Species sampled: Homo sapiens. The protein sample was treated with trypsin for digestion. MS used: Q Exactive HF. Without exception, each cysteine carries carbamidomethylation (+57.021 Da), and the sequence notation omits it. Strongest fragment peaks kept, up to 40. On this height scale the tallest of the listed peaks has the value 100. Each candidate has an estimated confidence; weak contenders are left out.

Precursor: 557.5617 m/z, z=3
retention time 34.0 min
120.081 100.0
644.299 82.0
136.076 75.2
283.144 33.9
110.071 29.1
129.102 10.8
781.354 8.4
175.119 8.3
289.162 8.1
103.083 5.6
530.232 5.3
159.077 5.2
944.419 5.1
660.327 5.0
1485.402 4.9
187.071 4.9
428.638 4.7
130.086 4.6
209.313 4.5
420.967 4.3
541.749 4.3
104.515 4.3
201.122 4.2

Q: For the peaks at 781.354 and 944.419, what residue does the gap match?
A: Here the gap is 163.065, a match for tyrosine (Y) with its residue mass of 163.063.

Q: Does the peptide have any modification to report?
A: No reportable modification.

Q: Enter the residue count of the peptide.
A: Residue count: 13.

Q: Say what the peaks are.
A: 175.119 = y1 | 289.162 = y2 | 644.299 = y5 | 781.354 = y6 | 944.419 = y7 | 530.232 = y8(2+) | 283.144 = a2 | 159.077 = internal DA-28 | 187.071 = internal DA | 110.071 = imm. H | 120.081 = imm. F | 136.076 = imm. Y

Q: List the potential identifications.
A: FYDADDYHPEENR [confident, 99%]

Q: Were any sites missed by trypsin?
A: No missed cleavages.

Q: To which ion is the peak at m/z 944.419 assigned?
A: The ion at m/z 944.419 is y7, corresponding to the last 7 residues (YHPEENR), charge 1+.

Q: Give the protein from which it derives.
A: Probable gluconokinase (IDNK, Q5T6J7), residues 32 to 44.

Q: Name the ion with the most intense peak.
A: The signal at m/z 120.081 corresponds to imm. F, namely the immonium ion of phenylalanine.